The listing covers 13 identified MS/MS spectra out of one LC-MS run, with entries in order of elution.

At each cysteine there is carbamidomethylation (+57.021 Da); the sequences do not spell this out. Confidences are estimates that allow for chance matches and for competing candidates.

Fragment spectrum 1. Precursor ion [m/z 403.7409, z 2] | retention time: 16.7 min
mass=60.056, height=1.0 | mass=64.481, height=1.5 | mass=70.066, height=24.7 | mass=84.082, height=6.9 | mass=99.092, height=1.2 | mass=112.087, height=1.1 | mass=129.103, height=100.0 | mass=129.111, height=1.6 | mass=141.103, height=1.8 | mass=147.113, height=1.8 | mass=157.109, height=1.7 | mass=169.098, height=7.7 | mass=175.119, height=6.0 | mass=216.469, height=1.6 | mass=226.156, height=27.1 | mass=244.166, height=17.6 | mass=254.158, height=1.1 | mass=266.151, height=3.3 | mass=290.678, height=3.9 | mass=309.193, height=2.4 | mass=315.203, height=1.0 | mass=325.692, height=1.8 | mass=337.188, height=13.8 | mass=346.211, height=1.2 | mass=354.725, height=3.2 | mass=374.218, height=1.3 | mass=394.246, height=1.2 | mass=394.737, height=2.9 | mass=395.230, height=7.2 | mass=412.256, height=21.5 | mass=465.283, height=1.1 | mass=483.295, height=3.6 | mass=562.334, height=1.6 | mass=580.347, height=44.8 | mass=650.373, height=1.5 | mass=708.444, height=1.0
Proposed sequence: RPHAVAR
Posterior probability: 85%
Mods: none | Precursor neutral mass: 805.467 Da
Marked peaks: y1 at 175.119; y6 at 650.373; y6++ at 325.692; b2 at 254.158; y1-H2O at 157.109; a1 at 129.111; parent-H2O++ at 394.737; parent-NH3++ at 395.230; P immonium at 70.066; R-NH3 immonium at 112.087

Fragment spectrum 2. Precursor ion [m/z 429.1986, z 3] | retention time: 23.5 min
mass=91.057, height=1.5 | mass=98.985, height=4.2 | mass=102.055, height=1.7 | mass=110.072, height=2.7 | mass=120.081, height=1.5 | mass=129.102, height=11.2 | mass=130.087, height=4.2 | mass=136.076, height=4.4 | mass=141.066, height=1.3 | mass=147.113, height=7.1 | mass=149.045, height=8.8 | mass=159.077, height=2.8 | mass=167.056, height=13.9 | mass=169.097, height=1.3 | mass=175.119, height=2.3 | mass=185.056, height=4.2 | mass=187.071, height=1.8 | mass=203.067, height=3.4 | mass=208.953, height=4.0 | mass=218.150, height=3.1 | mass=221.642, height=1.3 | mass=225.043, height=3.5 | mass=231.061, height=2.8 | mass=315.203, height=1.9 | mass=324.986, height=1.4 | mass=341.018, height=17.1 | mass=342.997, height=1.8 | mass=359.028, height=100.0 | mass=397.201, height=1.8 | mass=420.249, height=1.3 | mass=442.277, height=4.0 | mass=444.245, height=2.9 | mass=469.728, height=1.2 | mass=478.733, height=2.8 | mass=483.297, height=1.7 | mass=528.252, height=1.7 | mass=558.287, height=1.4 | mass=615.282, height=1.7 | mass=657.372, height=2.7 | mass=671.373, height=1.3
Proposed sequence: DDVYGDHISHK
Posterior probability: 90%
Mods: none | Precursor neutral mass: 1284.574 Da
Marked peaks: y1 at 147.113; y7++ at 397.201; y8++ at 478.733; b2 at 231.061; y1-H2O at 129.102; y1-NH3 at 130.087; y8-H2O++ at 469.728; a2 at 203.067; H immonium at 110.072; Y immonium at 136.076

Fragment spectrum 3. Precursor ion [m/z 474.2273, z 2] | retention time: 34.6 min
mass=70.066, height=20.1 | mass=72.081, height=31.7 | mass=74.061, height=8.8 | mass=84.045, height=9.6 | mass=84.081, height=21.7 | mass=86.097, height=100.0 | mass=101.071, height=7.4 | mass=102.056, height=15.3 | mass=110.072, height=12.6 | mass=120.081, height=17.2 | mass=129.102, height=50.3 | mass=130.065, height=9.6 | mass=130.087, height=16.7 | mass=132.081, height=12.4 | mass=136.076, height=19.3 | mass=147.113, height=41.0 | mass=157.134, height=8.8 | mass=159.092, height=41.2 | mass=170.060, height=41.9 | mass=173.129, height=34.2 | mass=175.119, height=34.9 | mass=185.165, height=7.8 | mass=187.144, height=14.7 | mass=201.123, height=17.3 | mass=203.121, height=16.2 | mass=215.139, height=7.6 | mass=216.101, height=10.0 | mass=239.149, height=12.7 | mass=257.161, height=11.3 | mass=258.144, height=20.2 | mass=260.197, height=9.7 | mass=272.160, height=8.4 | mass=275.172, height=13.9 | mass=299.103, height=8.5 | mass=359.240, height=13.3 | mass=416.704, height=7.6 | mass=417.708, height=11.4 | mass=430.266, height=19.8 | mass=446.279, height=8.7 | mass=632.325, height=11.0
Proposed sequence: WEELDQK
Posterior probability: 98%
Mods: none | Precursor neutral mass: 946.440 Da
Marked peaks: y1 at 147.113; y2 at 275.172; y5 at 632.325; y1-H2O at 129.102; y1-NH3 at 130.087; y2-H2O at 257.161; y2-NH3 at 258.144; E-H2O immonium at 84.045; K-NH3 immonium at 84.081; L/I immonium at 86.097; Q immonium at 101.071; E immonium at 102.056; W immonium at 159.092

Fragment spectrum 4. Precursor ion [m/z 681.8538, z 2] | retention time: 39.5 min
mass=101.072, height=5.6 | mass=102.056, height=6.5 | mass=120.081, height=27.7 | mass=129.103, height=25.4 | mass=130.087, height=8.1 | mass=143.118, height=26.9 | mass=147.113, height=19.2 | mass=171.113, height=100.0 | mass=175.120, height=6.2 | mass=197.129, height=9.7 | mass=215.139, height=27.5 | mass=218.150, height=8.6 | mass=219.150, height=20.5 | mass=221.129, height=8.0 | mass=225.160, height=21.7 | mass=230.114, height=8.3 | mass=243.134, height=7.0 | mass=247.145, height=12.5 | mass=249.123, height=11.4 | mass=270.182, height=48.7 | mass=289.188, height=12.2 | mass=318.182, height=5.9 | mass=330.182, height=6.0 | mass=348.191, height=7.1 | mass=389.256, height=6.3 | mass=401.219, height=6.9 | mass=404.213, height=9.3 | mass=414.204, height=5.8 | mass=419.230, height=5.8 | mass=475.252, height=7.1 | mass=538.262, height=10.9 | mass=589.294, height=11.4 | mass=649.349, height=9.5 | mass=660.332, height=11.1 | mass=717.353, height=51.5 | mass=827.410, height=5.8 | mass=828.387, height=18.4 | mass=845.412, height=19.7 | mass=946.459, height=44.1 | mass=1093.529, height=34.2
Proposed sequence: VAVFTQGANADAAK
Posterior probability: 99%
Mods: none | Precursor neutral mass: 1361.693 Da
Marked peaks: y1 at 147.113; y2 at 218.150; y3 at 289.188; y4 at 404.213; y5 at 475.252; y6 at 589.294; y7 at 660.332; y8 at 717.353; y9 at 845.412; y10 at 946.459; y11 at 1093.529; b2 at 171.113; b3 at 270.182; y1-H2O at 129.103; y1-NH3 at 130.087; y9-H2O at 827.410; y9-NH3 at 828.387; y9-H2O++ at 414.204; y11-H2O++ at 538.262; a2 at 143.118; int. VF-CO at 219.150; int. FT-CO at 221.129; int. TQ at 230.114; int. VF at 247.145; int. FT at 249.123; int. AVF at 318.182; int. VFT-H2O at 330.182; int. VFT at 348.191; int. AVFT at 419.230; Q immonium at 101.072; F immonium at 120.081

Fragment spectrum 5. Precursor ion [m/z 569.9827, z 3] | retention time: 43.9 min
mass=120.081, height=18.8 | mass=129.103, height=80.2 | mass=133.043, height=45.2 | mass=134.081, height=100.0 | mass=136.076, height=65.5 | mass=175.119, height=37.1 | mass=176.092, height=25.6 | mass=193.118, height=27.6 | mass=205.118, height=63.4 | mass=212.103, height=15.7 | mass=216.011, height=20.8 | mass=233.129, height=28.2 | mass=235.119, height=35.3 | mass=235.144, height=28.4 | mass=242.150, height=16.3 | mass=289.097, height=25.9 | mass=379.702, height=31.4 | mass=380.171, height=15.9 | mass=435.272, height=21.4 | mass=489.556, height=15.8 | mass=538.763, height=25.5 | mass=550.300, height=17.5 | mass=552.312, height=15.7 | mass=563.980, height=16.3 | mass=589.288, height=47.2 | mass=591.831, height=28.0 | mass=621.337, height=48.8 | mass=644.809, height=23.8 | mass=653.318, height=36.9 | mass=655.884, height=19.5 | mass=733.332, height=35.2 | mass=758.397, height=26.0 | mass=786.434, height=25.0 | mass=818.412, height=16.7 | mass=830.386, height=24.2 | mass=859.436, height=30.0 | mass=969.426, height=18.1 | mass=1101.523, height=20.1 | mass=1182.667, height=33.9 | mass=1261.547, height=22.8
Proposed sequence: HPYKPILTHADFLR
Posterior probability: 99%
Mods: none | Precursor neutral mass: 1706.926 Da
Marked peaks: y1 at 175.119; y3 at 435.272; y4 at 550.300; y5 at 621.337; y6 at 758.397; y6++ at 379.702; y7 at 859.436; y10 at 1182.667; y10++ at 591.831; y11++ at 655.884; b2 at 235.119; b3-H2O at 380.171; parent-H2O+++ at 563.980; F immonium at 120.081; Y immonium at 136.076

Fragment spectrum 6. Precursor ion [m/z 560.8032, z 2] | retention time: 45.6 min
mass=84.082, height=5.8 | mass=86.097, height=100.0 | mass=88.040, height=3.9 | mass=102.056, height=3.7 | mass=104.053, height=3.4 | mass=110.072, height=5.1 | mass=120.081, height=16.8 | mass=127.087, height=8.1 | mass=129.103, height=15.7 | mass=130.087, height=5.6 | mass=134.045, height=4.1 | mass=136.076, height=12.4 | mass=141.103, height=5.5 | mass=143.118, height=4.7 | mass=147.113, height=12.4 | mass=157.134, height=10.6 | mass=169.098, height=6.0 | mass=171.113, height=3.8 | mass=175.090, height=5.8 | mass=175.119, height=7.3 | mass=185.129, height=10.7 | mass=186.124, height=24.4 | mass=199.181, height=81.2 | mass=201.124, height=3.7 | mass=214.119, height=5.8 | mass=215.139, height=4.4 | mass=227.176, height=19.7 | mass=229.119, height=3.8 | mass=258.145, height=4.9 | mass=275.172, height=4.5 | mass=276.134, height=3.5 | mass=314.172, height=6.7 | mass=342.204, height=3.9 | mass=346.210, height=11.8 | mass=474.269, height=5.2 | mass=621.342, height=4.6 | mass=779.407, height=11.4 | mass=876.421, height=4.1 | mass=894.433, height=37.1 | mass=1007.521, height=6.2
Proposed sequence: LLDGTFQAQK
Posterior probability: 99%
Mods: none | Precursor neutral mass: 1119.592 Da
Marked peaks: y1 at 147.113; y2 at 275.172; y3 at 346.210; y4 at 474.269; y5 at 621.342; y7 at 779.407; y8 at 894.433; y9 at 1007.521; b2 at 227.176; b3 at 342.204; y1-H2O at 129.103; y1-NH3 at 130.087; y2-NH3 at 258.145; y8-H2O at 876.421; a2 at 199.181; int. LD-CO at 201.124; int. LD at 229.119; int. FQ at 276.134; K-NH3 immonium at 84.082; L/I immonium at 86.097; D immonium at 88.040; F immonium at 120.081

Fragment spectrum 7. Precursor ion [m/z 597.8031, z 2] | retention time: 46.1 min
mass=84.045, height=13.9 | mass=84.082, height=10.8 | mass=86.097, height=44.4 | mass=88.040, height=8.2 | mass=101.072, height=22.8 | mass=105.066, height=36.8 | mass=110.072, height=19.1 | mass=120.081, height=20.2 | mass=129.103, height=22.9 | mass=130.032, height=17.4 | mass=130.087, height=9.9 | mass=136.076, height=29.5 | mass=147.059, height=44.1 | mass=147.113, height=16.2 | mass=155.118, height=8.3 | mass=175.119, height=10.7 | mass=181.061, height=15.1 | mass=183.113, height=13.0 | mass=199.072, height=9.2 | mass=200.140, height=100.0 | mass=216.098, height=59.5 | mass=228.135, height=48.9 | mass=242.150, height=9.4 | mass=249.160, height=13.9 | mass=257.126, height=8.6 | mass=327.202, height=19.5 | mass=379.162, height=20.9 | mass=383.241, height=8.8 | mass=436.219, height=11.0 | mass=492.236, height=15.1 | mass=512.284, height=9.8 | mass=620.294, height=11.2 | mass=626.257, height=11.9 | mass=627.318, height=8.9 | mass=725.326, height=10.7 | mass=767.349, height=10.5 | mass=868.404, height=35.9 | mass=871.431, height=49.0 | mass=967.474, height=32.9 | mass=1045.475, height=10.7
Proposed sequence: NLVTFQTDEK
Posterior probability: 99%
Mods: none | Precursor neutral mass: 1193.592 Da
Marked peaks: y1 at 147.113; y4 at 492.236; y5 at 620.294; y6 at 767.349; y7 at 868.404; y8 at 967.474; b2 at 228.135; b3 at 327.202; y1-H2O at 129.103; y1-NH3 at 130.087; a2 at 200.140; E-H2O immonium at 84.045; K-NH3 immonium at 84.082; L/I immonium at 86.097; D immonium at 88.040; Q immonium at 101.072; F immonium at 120.081

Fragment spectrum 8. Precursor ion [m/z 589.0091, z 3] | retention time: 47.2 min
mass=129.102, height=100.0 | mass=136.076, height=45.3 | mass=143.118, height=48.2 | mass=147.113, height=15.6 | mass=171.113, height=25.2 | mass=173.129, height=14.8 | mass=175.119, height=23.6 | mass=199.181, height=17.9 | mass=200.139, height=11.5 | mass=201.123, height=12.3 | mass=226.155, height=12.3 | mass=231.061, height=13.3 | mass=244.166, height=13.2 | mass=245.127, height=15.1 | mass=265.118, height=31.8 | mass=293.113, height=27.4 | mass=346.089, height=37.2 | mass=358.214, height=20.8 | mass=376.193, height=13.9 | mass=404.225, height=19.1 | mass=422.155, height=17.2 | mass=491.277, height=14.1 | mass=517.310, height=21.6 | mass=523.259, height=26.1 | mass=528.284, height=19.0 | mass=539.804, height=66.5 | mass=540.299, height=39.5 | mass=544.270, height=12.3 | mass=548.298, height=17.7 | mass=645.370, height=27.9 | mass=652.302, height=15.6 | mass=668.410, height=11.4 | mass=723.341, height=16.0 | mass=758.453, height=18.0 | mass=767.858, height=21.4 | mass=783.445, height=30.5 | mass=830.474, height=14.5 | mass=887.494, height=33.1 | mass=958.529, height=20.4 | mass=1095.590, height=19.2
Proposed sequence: KAPFLIHQESNVIIR
Posterior probability: 90%
Mods: none | Precursor neutral mass: 1764.005 Da
Marked peaks: y1 at 175.119; y7 at 830.474; y8 at 958.529; y9 at 1095.590; y9++ at 548.298; y13++ at 783.445; b2 at 200.139
Further peaks fit a co-eluting peptide: KAGDVTYADVRGDEGVAEFSNR (4+, m/z 589.79): y3 at 376.193; y4 at 523.259; y5 at 652.302; y6 at 723.341

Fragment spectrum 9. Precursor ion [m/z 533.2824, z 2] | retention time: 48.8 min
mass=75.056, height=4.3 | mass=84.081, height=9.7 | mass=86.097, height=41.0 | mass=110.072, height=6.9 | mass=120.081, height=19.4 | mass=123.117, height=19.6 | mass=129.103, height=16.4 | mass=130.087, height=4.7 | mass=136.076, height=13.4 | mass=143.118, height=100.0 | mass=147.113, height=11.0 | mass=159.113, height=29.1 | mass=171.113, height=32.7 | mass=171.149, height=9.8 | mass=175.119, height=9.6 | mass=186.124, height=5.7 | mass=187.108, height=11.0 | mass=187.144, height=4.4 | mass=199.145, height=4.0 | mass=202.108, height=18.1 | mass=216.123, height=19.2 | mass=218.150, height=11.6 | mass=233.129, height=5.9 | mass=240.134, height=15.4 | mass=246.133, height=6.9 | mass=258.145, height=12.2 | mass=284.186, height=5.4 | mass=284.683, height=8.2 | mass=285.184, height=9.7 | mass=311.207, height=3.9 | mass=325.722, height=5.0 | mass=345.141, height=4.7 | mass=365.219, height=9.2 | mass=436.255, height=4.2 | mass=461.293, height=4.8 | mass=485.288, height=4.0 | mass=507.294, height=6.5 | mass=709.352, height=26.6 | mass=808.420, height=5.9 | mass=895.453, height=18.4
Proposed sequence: GISVSDAAFAK
Posterior probability: 99%
Mods: none | Precursor neutral mass: 1064.550 Da
Marked peaks: y1 at 147.113; y2 at 218.150; y3 at 365.219; y4 at 436.255; y5 at 507.294; y7 at 709.352; y8 at 808.420; y9 at 895.453; b2 at 171.113; b3 at 258.145; y1-H2O at 129.103; y1-NH3 at 130.087; b3-H2O at 240.134; a2 at 143.118; int. SV-CO at 159.113; int. SV at 187.108; int. SDAA at 345.141; K-NH3 immonium at 84.081; L/I immonium at 86.097; F immonium at 120.081

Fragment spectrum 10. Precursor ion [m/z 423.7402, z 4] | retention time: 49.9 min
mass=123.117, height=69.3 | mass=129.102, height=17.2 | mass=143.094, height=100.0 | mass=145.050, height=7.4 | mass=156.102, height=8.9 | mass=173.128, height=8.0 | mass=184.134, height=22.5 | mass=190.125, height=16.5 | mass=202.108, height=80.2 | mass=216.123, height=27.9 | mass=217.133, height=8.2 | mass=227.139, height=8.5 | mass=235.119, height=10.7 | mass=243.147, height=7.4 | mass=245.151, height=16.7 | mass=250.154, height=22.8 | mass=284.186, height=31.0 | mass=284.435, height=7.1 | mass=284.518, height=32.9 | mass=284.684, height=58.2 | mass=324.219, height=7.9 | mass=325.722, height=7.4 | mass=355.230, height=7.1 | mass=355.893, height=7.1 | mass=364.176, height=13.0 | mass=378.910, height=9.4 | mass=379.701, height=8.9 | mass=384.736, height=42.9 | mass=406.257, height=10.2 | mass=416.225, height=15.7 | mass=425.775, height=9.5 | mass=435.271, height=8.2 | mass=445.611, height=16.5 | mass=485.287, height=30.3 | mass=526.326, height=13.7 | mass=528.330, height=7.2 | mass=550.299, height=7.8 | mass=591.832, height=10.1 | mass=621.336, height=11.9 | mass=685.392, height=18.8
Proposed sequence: HPFKPLLTHADFLR
Posterior probability: 90%
Mods: none | Precursor neutral mass: 1690.932 Da
Marked peaks: y3 at 435.271; y4 at 550.299; y5 at 621.336; y6++ at 379.701; y10++ at 591.832; b2 at 235.119; b3-H2O at 364.176

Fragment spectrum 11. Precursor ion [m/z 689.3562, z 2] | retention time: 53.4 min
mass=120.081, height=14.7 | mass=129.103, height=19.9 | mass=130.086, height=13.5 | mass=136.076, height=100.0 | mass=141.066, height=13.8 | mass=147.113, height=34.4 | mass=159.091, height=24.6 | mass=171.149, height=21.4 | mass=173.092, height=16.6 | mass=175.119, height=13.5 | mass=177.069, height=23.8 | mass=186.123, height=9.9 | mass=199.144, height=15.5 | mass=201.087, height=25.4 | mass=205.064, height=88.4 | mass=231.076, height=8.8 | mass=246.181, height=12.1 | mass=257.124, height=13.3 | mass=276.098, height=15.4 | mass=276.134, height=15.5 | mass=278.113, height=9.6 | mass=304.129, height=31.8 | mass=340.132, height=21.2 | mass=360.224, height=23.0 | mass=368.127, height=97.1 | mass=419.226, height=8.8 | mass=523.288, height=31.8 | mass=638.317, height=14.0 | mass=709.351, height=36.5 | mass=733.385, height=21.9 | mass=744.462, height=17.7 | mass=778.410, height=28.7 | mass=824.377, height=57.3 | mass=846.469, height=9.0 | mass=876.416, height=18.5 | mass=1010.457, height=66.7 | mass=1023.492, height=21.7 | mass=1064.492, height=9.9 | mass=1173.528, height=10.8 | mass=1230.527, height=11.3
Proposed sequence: VVADM(ox)ISSIGVDR
Posterior probability: 90%
Mods: oxidation on M5 | Precursor neutral mass: 1376.698 Da
Marked peaks: y1 at 175.119; y7 at 733.385; y8 at 846.469; b2 at 199.144; a2 at 171.149
Further peaks fit a co-eluting peptide: M(ox)GYWDADYNVK (2+, m/z 689.29): y1 at 147.113; b2 at 205.064; y2 at 246.181; y3 at 360.224; b3 at 368.127; y4 at 523.288; y5 at 638.317; y6 at 709.351; y7 at 824.377; y8 at 1010.457; y9 at 1173.528

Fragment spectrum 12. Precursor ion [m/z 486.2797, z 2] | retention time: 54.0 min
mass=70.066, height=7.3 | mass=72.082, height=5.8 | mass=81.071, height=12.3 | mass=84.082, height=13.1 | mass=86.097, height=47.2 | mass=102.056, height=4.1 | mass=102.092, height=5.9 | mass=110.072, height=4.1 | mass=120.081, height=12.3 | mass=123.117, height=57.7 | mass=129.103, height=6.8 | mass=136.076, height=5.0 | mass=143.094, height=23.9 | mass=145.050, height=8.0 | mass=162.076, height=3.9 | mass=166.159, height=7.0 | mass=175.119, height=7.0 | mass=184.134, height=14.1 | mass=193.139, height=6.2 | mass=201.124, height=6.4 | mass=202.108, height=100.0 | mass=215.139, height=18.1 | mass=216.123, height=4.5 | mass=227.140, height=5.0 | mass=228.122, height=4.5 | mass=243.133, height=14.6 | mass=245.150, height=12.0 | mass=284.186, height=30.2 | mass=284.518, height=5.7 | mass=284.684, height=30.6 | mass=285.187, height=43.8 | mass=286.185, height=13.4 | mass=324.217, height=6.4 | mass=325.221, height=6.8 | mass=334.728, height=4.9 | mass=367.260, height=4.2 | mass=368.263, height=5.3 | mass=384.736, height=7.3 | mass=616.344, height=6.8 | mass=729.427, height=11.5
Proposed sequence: IELGDVVAR
Posterior probability: 90%
Mods: none | Precursor neutral mass: 970.545 Da
Marked peaks: y1 at 175.119; y6 at 616.344; y7 at 729.427; b2 at 243.133; a2 at 215.139; V immonium at 72.082; L/I immonium at 86.097; E immonium at 102.056

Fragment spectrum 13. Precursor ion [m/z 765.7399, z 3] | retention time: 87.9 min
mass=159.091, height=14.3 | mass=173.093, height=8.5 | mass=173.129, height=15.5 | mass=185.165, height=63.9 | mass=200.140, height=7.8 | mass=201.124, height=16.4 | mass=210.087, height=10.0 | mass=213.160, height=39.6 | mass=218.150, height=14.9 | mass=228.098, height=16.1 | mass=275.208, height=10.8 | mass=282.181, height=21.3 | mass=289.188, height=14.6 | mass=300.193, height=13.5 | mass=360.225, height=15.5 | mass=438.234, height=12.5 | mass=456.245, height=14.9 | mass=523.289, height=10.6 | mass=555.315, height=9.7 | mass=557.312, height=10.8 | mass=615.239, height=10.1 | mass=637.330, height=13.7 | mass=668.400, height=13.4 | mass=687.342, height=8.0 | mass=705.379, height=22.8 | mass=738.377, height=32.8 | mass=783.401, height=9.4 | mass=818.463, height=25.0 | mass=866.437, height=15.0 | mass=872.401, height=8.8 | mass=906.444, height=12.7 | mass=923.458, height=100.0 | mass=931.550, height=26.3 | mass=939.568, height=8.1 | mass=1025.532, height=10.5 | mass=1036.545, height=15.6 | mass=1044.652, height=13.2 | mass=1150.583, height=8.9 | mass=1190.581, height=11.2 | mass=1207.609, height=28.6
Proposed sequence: IVSISSVVATMGNLGQTNYAAAK
Posterior probability: 99%
Mods: none | Precursor neutral mass: 2294.198 Da
Marked peaks: y2 at 218.150; y3 at 289.188; y4 at 360.225; y5 at 523.289; y6 at 637.330; y7 at 738.377; y8 at 866.437; y9 at 923.458; y10 at 1036.545; y11 at 1150.583; y12 at 1207.609; b2 at 213.160; b3 at 300.193; y2-H2O at 200.140; y2-NH3 at 201.124; y12-NH3 at 1190.581; b3-H2O at 282.181; b7-H2O at 668.400; a2 at 185.165; int. AT at 173.093

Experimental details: enzyme=trypsin. Acquisition details: instrument Q Exactive HF-X, fragmentation HCD.